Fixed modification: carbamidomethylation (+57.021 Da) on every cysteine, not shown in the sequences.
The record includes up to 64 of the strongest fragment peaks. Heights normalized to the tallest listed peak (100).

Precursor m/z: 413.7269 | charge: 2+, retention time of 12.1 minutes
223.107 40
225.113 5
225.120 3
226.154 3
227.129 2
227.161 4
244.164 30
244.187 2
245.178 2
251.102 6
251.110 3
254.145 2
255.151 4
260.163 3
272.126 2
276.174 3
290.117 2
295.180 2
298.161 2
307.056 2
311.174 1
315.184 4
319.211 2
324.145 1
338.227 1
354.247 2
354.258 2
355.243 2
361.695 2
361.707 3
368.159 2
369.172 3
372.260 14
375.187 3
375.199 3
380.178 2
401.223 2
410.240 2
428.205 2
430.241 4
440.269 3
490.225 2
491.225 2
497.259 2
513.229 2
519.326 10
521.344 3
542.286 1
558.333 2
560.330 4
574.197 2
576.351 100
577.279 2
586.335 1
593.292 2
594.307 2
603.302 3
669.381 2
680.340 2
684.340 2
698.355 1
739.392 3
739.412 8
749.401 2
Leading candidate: SYGFKPK
Confidence: very strong
Elemental formula: C40H59N9O10
Calculated monoisotopic mass: 825.4385 Da
Bonds covered: 6 of 6
Source protein: Lipoprotein, hypothetical (BruAb1_2121, Q57AB7)
Location: 52-58
Precursor neutral mass: 825.439 Da
Order not fixed by the main ion series: none
Fragment matches: {"y5": 576.351, "a2": 223.107, "y2": 244.164, "y3": 372.260, "y4": 519.326, "y6": 739.412, "b2": 251.102, "internal-GFKP": 430.241, "y4^2": 260.163, "y2-18": 226.154, "y6-17^2": 361.695, "y3-18": 354.247, "internal-YGF": 368.159, "b3-18": 290.117, "b6": 680.340}

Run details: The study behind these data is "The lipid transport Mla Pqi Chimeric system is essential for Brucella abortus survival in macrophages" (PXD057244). The sample was obtained from Brucella abortus. Experimental condition: material: cell lysate; extract: Strep-tag affinity pull-down of MpcA (MagStrep XT beads). The proteins underwent trypsin digestion. Instrument of acquisition: timsTOF Pro.